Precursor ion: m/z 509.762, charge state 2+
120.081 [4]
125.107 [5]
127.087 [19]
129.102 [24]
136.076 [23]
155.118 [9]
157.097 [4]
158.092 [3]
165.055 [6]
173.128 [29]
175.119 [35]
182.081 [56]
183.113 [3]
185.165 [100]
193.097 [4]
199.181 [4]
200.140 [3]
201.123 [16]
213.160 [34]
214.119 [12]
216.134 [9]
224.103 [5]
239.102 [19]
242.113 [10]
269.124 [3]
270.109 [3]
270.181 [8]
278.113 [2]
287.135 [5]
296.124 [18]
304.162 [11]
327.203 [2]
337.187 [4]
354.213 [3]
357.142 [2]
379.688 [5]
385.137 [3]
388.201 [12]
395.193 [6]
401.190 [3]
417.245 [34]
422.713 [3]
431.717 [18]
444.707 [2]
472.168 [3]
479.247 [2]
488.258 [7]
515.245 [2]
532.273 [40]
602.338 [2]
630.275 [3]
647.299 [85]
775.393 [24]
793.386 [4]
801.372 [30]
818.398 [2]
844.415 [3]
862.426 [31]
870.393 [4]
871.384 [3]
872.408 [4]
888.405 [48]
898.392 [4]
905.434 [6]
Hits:
1) (+43.01)-LSKDDIER	60%
2) LSK(+43.01)DDIER	30%
Protein's organism: Salpingoeca rosetta | Precursor neutral mass: 1017.509 Da
Fragment ions (first sequence): 129.102 -> a1, 157.097 -> b1, 158.092 -> y1-NH3, 175.119 -> y1, 216.134 -> a2, 287.135 -> y2-NH3, 304.162 -> y2, 354.213 -> b3-H2O, 379.688 -> y6-NH3 2+, 388.201 -> y6 2+, 417.245 -> y3, 431.717 -> y7 2+, 515.245 -> y4-NH3, 532.273 -> y4, 630.275 -> y5-NH3, 647.299 -> y5, 775.393 -> y6, 862.426 -> y7

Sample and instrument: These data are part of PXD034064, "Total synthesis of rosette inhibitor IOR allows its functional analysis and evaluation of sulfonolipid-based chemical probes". The proteins underwent trypsin digestion.